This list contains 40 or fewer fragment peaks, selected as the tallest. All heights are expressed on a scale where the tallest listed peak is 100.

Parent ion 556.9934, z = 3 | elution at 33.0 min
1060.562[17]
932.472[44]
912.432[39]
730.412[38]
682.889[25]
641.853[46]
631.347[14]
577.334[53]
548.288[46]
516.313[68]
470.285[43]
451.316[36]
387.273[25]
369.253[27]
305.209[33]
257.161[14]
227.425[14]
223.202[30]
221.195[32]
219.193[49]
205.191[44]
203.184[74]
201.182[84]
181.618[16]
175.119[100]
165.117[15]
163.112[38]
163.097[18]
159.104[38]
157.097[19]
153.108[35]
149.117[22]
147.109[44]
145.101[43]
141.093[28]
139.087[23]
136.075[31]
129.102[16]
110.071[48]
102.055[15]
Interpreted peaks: y1 +R (175.119), y3 +LV (387.273), y4 +E (516.313), y5 +D (631.347), y6 +V (730.412), y8 +SD (932.472), b1(2+) +(itraq8)-K(itraq8) (369.253), b3(2+) +SD (470.285), b5(2+) +VD (577.334), b6(2+) +E (641.853), y2-NH3 (257.161), Imm-E (102.055)
First choice: (itraq8)-K(itraq8)SDVDELVR - almost certain, 99%
Elemental formula: C58[13C]14H125N19[15N]2O23; Monoisotopic mass: 1667.9668 Da; Intensity explained: 34%; Bonds covered: 6 of 8; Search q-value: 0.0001; Measured neutral mass: 1667.958 Da; Order not fixed by the main ion series: S2-D3, L7-V8

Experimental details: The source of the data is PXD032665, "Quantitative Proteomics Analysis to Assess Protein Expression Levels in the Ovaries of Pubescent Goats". The sample was prepared from Capra hircus. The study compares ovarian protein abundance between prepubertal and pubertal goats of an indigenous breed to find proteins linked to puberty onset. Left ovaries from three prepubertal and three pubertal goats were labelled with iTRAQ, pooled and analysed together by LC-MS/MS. Recorded for this sample: strain: Anhui white goat; material: ovary; itraq mix: prepubertal and pubertal ovaries. The digest was prepared with trypsin. The instrument in this experiment was Q Exactive HF.